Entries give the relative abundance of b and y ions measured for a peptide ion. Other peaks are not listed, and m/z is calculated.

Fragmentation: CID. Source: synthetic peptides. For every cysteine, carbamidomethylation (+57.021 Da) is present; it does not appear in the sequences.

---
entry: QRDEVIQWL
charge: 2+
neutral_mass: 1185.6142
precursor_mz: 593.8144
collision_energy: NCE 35
mz_array: [318.181, 435.227, 446.240, 528.267, 529.785, 559.324, 628.305, 658.392, 741.389, 869.448, 1055.527]
intensity_array: [35, 5, 22, 100, 2, 10, 14, 1, 38, 66, 3]
ann: ["y2", "b7^2", "y3", "b8^2", "y8^2", "y4", "b5", "y5", "b6", "b7", "b8"]

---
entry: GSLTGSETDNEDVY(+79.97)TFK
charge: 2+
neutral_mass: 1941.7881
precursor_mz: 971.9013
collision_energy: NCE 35
mz_array: [294.181, 359.193, 395.229, 416.214, 503.246, 632.289, 638.259, 656.261, 720.782, 733.336, 737.327, 764.298, 792.809, 843.333, 848.363, 852.354, 899.875, 943.391, 962.406, 981.396, 1091.449, 1095.439, 1206.476, 1210.466, 1305.544, 1311.514, 1440.557, 1527.589, 1548.574, 1584.610, 1649.621, 1685.658, 1796.690]
intensity_array: [6, 10, 23, 4, 2, 8, 100, 3, 2, 8, 26, 5, 10, 52, 14, 47, 34, 10, 12, 7, 6, 41, 10, 57, 19, 85, 14, 19, 11, 34, 3, 7, 4]
ann: ["y2", "b4", "y3", "b5", "b6", "b7", "y4", "y10^2", "y11^2", "b8", "y5", "y12^2", "y13^2", "y14^2", "b9", "y6", "y15^2", "y16^2", "b10", "y7", "b11", "y8", "b12", "y9", "b13", "y10", "y11", "y12", "b14", "y13", "b15", "y14", "b16"]

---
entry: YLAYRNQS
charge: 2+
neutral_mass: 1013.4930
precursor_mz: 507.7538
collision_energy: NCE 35
mz_array: [277.155, 348.192, 369.680, 391.203, 426.222, 455.233, 667.356, 738.353, 781.399, 851.437]
intensity_array: [41, 15, 4, 2, 2, 21, 27, 100, 2, 2]
ann: ["b2", "b3", "y6^2", "b6^2", "y7^2", "b7^2", "b5", "y6", "b6", "y7"]

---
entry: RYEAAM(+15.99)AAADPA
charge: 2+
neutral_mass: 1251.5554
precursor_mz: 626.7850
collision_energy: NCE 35
mz_array: [187.108, 302.135, 373.172, 440.703, 444.209, 449.214, 476.221, 515.246, 520.251, 533.735, 582.261, 591.289, 662.281, 738.324, 804.356, 809.361, 880.398, 951.435, 1066.462]
intensity_array: [17, 18, 4, 13, 4, 1, 4, 3, 3, 23, 21, 6, 3, 5, 2, 8, 13, 38, 100]
ann: ["y2", "y3", "y4", "b8^2", "y5", "b3", "b9^2", "y6", "b4", "b10^2", "b11^2", "b5", "y7", "b6", "y9", "b7", "b8", "b9", "b10"]

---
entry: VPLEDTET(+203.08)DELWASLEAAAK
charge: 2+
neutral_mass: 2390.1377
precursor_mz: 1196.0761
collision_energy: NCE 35
mz_array: [360.224, 439.255, 489.267, 554.282, 602.351, 655.330, 689.383, 760.420, 784.372, 804.394, 868.915, 946.499, 976.952, 1059.583, 1088.499, 1098.016, 1188.626, 1303.653, 1607.780, 1736.823, 1837.870, 1952.897]
intensity_array: [8, 7, 19, 23, 17, 10, 61, 88, 32, 1, 4, 100, 2, 40, 2, 8, 2, 43, 12, 4, 6, 6]
ann: ["y4", "b4", "y5", "b5", "y6", "b6", "y7", "y8", "b7", "y13^2", "y14^2", "y9", "y16^2", "y10", "b8", "y18^2", "y11", "y12", "y13", "y14", "y15", "y16"]

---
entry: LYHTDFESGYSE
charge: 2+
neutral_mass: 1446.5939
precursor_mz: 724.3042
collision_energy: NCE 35
mz_array: [235.092, 277.155, 398.156, 414.214, 453.703, 455.177, 497.219, 515.261, 525.730, 542.209, 586.231, 607.262, 630.288, 650.778, 667.762, 671.252, 777.357, 818.320, 906.399, 933.347, 993.431, 1034.395, 1050.453, 1171.454, 1213.516, 1300.548]
intensity_array: [22, 3, 5, 4, 1, 4, 2, 4, 5, 26, 4, 26, 8, 86, 15, 11, 13, 5, 47, 2, 20, 4, 18, 6, 100, 13]
ann: ["y2", "b2", "y3", "b3", "b7^2", "y4", "b8^2", "b4", "b9^2", "y5", "y10^2", "b10^2", "b5", "b11^2", "y11^2", "y6", "b6", "y7", "b7", "y8", "b8", "y9", "b9", "y10", "b10", "b11"]

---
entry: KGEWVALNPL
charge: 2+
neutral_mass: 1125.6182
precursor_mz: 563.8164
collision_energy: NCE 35
mz_array: [229.155, 315.166, 343.198, 449.743, 456.282, 498.269, 501.246, 527.319, 600.314, 626.387, 671.351, 784.435, 812.466, 898.478, 998.531]
intensity_array: [65, 5, 27, 5, 3, 17, 4, 16, 14, 4, 7, 45, 5, 100, 2]
ann: ["y2", "b3", "y3", "b8^2", "y4", "b9^2", "b4", "y5", "b5", "y6", "b6", "b7", "y7", "b8", "y9"]